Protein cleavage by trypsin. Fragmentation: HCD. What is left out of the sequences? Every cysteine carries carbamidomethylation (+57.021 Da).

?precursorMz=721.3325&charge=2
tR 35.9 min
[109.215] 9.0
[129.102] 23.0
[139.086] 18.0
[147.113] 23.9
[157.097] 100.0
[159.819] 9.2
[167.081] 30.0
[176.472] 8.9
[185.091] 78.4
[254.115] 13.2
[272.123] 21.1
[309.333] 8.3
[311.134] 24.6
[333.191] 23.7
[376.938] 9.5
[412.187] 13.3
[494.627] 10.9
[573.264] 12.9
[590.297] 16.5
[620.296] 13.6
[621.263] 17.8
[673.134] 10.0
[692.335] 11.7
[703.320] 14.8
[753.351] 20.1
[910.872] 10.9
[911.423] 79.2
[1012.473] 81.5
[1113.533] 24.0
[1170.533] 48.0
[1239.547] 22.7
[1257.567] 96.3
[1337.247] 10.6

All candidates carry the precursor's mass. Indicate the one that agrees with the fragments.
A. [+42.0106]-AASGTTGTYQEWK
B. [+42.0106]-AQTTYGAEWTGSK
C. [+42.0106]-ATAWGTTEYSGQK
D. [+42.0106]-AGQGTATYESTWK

Select A ([+42.0106]-AASGTTGTYQEWK).

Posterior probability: 99%
Fragment assignments: y1-18 129.102, y1 147.113, a2 157.097, b2-18 167.081, b2 185.091, b3-18 254.115, b3 272.123, b4-18 311.134, y2 333.191, b5-18 412.187, y4-17 573.264, y4 590.297, y11-18^2+ 620.296, y5 753.351, y7 911.423, y8 1012.473, y9 1113.533, y10 1170.533, y11-18 1239.547, y11 1257.567